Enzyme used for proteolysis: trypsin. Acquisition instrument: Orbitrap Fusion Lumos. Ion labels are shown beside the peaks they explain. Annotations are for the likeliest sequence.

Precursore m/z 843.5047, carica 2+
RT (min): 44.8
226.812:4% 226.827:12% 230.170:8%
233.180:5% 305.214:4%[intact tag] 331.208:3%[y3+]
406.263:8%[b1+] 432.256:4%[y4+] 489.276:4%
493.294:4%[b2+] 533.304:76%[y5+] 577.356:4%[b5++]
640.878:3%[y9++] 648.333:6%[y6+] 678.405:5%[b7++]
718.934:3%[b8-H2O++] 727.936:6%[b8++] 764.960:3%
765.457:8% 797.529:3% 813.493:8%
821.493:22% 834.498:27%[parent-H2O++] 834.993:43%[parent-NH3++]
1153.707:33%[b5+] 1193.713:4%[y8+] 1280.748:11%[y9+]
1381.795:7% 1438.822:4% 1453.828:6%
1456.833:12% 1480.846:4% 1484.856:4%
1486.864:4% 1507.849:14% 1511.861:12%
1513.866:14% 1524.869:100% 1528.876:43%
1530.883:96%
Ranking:
1. [TMTpro]-TSLK[TMTpro]DTTVGR - firm
Modifications: a TMTpro tag on the N-terminus and a TMTpro tag on K4
Observed mass: 1684.995 Da